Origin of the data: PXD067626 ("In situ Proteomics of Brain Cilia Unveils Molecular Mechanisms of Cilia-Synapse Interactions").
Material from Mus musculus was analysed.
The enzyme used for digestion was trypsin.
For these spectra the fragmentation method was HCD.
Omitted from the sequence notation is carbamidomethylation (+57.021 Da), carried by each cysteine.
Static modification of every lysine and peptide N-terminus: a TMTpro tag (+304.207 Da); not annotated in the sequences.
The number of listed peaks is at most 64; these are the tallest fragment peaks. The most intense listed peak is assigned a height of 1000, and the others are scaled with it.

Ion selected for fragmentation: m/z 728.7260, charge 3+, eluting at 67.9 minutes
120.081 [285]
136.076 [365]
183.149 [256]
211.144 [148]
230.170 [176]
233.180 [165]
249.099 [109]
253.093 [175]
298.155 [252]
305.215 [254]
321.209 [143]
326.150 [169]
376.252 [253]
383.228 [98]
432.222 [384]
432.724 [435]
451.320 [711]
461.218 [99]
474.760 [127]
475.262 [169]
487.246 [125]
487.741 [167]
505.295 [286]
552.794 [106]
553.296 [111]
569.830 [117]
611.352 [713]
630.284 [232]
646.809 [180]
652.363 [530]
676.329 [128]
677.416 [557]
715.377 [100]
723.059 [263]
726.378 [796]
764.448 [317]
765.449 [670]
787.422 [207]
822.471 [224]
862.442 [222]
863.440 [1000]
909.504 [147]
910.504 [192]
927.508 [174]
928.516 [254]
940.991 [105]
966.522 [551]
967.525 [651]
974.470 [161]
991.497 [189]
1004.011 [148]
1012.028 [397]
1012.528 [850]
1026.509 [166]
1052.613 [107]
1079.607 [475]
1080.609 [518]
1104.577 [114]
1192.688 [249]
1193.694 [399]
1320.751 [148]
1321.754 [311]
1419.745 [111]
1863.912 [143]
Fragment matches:
mz,ion
451.320,y1
611.352,y2
726.378,y3
863.440,y4
432.222,y4(2+)
991.497,y5
1104.577,y6
552.794,y6(2+)
376.252,b1
505.295,b2
652.363,b3
765.449,b4
822.471,b5
909.504,b6
966.522,b7
1079.607,b8
1192.688,b9
1320.751,b10
974.470,y5-NH3
487.246,y5-H2O(2+)
487.741,y5-NH3(2+)
253.093,HD internal
120.081,imm F
305.215,tag ion
432.724,y4(2+)+i
553.296,y6(2+)+i
910.504,b6+i
967.525,b7+i
1080.609,b8+i
1193.694,b9+i
1321.754,b10+i
Best candidate: AEFLGSGLLQHDCK as its M+1 isotope
Confidence: probable, 85%
Modified residues: only the fixed ones | Theoretical neutral mass: 2182.1702 Da | Backbone bonds with an ion: 13 of 13 | Protein: Long-chain-fatty-acid--CoA ligase 6 (Acsl6, Q91WC3)